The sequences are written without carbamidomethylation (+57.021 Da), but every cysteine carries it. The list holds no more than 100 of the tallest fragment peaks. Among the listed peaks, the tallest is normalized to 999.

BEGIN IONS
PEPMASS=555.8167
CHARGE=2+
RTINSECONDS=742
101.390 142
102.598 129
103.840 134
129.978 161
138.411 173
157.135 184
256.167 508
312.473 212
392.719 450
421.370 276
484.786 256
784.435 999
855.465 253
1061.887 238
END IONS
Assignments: 256.167 b3, 392.719 y7++, 484.786 y9++, 784.435 y7, 855.465 y8
Proposed sequence: AALAPAKESPR
Match confidence: fairly confident
Other contenders: none
PTMs: none
Calculated monoisotopic mass: 1109.6193 Da
Precursor error: -0.4 ppm
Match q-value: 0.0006
From protein: Treacle protein (TCOF1, Q13428)
Location: 898-908
Taxon: Homo sapiens
Neutral mass: 1109.619 Da
Order taken from the database: P5-R11

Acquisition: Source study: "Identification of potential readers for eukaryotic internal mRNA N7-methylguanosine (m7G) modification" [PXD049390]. Sample source (organism): Homo sapiens. Digestion enzyme: trypsin. The peptides were measured on Orbitrap Fusion Lumos.